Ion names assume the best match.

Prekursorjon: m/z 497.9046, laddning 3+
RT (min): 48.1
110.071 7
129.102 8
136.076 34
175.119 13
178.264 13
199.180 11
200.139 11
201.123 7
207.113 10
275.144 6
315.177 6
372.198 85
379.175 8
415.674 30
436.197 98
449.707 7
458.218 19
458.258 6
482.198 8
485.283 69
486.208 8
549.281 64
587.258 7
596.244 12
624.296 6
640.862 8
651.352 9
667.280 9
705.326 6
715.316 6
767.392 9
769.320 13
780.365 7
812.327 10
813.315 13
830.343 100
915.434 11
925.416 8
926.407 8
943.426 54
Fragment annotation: 175.119 (y1+), 379.175 (y3+), 436.197 (y4+), 549.281 (y5+), 275.144 (y5++), 486.208 (b4+), 587.258 (b5+), 715.316 (b6+), 830.343 (b7+), 415.674 (b7++), 943.426 (b8+), 315.177 (y3-CH4SO+), 372.198 (y4-CH4SO+), 485.283 (y5-CH4SO+), 812.327 (b7-H2O+), 813.315 (b7-NH3+), 925.416 (b8-H2O+), 926.407 (b8-NH3+), 207.113 (a2+), 458.218 (a4+), 915.434 (a8+), 482.198 (HTQD internal), 110.071 (H immonium), 136.076 (Y immonium)
Best match: YANHTQDIIGGM[Oxidation]R (prob. 99%)
Chemical formula: C62H98N20O21S; Mass error: -1.1 ppm; Matched intensity: 83%; Backbone bonds with an ion: 8 of 12; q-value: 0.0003; Residues whose order the peaks leave open: Y1-H4, G11-M12

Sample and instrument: Origin (species): Saccharomyces cerevisiae. Crosslinking mass spectrometry of recombinant budding yeast proteins to map how the shugoshin Sgo1 binds the condensin subunit Ycg1. Full-length Sgo1 with the condensin holo-complex, and an Sgo1 fragment (350-590) with a Ycg1-Brn1 subcomplex, were crosslinked with BS3 or EDC and the crosslinked bands were digested and analysed. Recorded for this sample: material: recombinant full-length Sgo1 with condensin holo-complex; treatment: BS3 crosslinking; extract: gel band, GluC then trypsin digest. The proteins were cleaved with trypsin. Analysis was carried out on Orbitrap Fusion Lumos.